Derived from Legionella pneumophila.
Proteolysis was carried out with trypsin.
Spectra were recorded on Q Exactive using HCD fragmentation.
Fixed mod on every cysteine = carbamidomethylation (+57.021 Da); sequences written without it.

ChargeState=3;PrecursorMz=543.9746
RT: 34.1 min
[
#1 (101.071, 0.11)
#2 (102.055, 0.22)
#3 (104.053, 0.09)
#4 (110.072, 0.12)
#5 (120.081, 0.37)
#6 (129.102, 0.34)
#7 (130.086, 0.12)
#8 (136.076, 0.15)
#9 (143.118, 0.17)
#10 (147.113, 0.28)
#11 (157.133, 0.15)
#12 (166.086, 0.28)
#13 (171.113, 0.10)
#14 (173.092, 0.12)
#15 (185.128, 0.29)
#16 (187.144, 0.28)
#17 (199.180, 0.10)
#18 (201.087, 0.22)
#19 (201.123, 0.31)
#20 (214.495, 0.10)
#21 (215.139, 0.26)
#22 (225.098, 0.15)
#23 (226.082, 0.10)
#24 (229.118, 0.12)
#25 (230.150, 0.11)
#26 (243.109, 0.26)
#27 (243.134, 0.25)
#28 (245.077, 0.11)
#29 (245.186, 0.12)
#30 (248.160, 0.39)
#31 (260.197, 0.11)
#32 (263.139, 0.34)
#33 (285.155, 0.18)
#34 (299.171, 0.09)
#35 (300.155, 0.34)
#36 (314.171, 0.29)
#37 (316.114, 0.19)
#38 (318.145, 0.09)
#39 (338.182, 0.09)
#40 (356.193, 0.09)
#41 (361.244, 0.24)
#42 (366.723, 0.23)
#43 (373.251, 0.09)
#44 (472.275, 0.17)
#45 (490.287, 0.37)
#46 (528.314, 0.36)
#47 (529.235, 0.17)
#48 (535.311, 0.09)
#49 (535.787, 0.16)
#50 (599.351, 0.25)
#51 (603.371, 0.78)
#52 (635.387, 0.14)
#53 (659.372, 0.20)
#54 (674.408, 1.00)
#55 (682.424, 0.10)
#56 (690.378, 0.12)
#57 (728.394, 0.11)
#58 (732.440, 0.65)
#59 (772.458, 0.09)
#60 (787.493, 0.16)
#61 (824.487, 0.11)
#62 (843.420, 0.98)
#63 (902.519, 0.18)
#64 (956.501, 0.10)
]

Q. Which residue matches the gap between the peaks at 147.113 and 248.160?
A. Observed 101.047, residue mass 101.048, matched to threonine (T).

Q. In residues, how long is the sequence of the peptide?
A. The peptide has 15 residues.

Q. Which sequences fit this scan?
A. KTQGIAEDLALEITK
Conf.: 99%

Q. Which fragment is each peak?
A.
- imm Q, 101.071
- imm E, 102.055
- y1-H2O, 129.102
- y1-NH3, 130.086
- y1, 147.113
- b2, 230.150
- y2, 248.160
- internal QGI, 299.171
- internal DLA, 300.155
- internal IAE, 314.171
- internal AED, 316.114
- y3, 361.244
- y4-H2O, 472.275
- y4, 490.287
- b5, 528.314
- b6, 599.351
- y5, 603.371
- y6, 674.408
- b7, 728.394
- y7, 787.493
- b8, 843.420
- y8, 902.519
- b9, 956.501